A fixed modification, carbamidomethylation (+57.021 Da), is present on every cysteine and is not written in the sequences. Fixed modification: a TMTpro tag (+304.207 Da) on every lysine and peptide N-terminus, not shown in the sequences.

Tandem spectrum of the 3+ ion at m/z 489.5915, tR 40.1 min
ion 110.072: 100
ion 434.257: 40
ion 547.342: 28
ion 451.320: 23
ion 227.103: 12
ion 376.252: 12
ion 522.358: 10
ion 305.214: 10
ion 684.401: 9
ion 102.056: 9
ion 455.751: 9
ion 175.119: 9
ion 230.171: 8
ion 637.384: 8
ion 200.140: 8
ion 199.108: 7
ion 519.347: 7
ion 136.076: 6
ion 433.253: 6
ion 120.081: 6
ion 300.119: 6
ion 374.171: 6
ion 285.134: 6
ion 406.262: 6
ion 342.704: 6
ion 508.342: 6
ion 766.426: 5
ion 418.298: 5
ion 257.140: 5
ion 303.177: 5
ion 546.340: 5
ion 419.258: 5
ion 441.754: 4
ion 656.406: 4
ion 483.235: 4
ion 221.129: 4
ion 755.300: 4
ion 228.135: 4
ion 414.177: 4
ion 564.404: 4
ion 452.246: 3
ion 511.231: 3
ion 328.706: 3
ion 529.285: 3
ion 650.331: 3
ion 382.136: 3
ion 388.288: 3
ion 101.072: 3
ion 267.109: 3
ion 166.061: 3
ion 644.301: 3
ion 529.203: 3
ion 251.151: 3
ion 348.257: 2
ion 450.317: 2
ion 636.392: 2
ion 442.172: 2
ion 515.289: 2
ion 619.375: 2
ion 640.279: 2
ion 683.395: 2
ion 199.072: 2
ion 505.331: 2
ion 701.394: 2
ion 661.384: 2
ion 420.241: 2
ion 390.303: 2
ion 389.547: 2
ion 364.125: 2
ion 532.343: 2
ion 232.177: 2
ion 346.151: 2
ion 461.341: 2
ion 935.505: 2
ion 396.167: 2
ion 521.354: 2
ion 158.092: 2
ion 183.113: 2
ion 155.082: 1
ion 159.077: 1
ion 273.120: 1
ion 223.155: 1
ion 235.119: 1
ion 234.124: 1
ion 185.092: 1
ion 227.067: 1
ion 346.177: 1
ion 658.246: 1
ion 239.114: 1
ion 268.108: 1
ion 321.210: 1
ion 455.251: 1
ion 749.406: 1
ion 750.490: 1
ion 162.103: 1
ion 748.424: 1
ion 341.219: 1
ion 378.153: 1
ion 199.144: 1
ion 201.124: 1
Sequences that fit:
1. LAYGNPEDQR 85%
Mods: only the fixed ones
Formula: C57[13C]7H100N16[15N]2O21
Theoretical neutral mass: 1465.7486 Da
Intensity explained: 10%
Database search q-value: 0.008
Order not shown by the fragments: A2-N5, P6-D8
What each peak is: immonium Q 101.072, immonium E 102.056, immonium Y 136.076, y1-NH3 158.092, y1 175.119, y2 303.177, tag ion 305.214, a1 390.303, b1 418.298, a2 461.341, y5 644.301

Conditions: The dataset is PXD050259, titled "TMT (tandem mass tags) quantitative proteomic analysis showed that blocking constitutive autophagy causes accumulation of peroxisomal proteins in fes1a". Origin (species): Arabidopsis thaliana. Sample details: material: seedlings; medium: MS solid medium. enzyme=trypsin. Fragment spectra were generated by HCD and measured on Q Exactive HF.